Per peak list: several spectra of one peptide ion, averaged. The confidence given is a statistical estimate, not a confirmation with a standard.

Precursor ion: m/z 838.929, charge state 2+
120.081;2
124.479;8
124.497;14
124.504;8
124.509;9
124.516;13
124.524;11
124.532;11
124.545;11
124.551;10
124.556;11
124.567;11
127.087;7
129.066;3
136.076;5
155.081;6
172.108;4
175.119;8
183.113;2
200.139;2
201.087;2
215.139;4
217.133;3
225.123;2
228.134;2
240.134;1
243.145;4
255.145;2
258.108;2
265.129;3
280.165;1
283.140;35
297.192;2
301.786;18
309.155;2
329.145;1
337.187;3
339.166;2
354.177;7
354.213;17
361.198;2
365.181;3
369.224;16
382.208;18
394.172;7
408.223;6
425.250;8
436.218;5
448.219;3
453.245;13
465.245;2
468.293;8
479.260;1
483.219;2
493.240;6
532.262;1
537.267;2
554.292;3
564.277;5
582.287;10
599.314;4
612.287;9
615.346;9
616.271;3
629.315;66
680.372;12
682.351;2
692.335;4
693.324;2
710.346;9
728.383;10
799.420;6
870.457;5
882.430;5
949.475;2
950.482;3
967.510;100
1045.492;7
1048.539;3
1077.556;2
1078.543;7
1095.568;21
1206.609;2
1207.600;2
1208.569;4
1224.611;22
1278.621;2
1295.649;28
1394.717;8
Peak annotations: 175.119 = y1 +R | 361.198 = y2 +W | 532.262 = y4 +GN | 629.315 = y5 +P | 728.383 = y6 +V | 799.420 = y7 +A | 870.457 = y8 +A | 967.510 = y9 +P | 1095.568 = y10 +Q | 1224.611 = y11 +E | 1295.649 = y12 +A | 1394.717 = y13 +V | 155.081 = b2 +GP | 283.140 = b3 +Q | 382.208 = b4 +V | 453.245 = b5 +A | 582.287 = b6 +E | 710.346 = b7 +Q | 949.475 = b10 +PAA | 1048.539 = b11 +V | 612.287 = y5-NH3 | 950.482 = y9-NH3 | 1078.543 = y10-NH3 | 1206.609 = y11-H2O | 1278.621 = y12-NH3 | 265.129 = b3-H2O | 365.181 = b4-NH3 | 436.218 = b5-NH3 | 564.277 = b6-H2O | 692.335 = b7-H2O | 693.324 = b7-NH3 | 127.087 = a2 | 255.145 = a3 | 354.213 = a4 | 425.250 = a5 | 554.292 = a6 | 682.351 = a7 | 200.139 = int QV-CO | 201.087 = int AE | 228.134 = int QV | 240.134 = int PAA | 258.108 = int EQ | 329.145 = int AEQ | 1207.600 = y11-H2O isotope
First choice: GPQVAEQPAAVPGNWR
Estimated probability: 0.99
Next best: none close
Mods: none
Share of listed intensity explained: 63%
Bonds covered: 13 of 15
Source protein: Putative beta-xylosidase (yagH, P77713)
Taxon: Escherichia coli

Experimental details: The sample was prepared from Escherichia coli. Fragmentation = HCD.